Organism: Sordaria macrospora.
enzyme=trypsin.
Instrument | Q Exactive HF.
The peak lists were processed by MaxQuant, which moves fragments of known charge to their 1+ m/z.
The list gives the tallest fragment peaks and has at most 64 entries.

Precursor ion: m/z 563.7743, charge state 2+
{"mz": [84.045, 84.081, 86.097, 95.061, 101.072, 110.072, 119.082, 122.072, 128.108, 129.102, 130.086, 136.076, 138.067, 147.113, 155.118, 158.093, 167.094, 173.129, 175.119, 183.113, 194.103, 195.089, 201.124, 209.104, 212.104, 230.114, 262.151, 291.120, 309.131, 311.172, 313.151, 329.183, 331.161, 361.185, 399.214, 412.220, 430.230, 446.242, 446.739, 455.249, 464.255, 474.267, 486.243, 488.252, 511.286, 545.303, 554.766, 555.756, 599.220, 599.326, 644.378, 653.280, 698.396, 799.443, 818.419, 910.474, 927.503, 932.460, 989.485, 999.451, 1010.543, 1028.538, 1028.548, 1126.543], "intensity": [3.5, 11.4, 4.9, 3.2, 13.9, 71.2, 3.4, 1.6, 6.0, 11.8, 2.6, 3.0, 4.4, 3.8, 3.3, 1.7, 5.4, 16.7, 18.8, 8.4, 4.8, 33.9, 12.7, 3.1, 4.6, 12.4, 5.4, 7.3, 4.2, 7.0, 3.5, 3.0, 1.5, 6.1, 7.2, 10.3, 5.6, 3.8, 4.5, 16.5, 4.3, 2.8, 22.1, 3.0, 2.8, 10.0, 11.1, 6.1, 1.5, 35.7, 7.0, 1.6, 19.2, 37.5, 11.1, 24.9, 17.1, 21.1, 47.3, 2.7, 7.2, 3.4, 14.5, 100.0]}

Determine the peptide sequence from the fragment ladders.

Precursor m/z = 563.7743, charge = 2+, neutral mass = 1125.534 Da.

y-ion series, C-terminus onward, starting at 19.018 (water plus a proton):
y1 175.119: +156.101 = R
y 361.185: +186.066 = a gap that may be W, or A + D, or E + G (this step gives no order)
y 474.267: +113.082 = L/I
y 545.303: +71.036 = A
y 644.378: +99.075 = V
y 818.419: +174.041 = a gap that this step does not resolve
y 932.460: +114.041 = N
y 989.485: +57.025 = G
Remaining mass between the last y ion and MH+: 137.06 = H

Here is the b series, read from the N-terminus and starting from a proton (1.007):
b2 195.089: +194.082 = a gap that may be G + H (this step gives no order)
b3 309.131: +114.042 = N
b 653.280: +344.149 = a gap that this step does not resolve

Reading, N- to C-terminus: HGN[174.041 Da]VAL[186.066 Da]R (unresolved stretches are given as masses). I and L are not distinguished.

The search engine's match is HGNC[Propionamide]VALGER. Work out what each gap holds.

The gap of 174.041 is C[Propionamide], calculated 174.046.
The gap of 186.066 is GE, calculated 186.064.
Calculated mass 1125.535 Da; observed 1125.534 Da.

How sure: good, 90%
What each peak is:
imm. E-H2O: 84.045
imm. L/I: 86.097
imm. H: 110.072
y1-NH3: 158.093
a2: 167.094
y1: 175.119
b2: 195.089
b3-H2O: 291.120
b3: 309.131
y3: 361.185
y4: 474.267
y9-H2O++: 486.243
y5: 545.303
prec-H2O++: 554.766
y6: 644.378
b6: 653.280
y7: 818.419
y8: 932.460
y9: 989.485
prec: 1126.543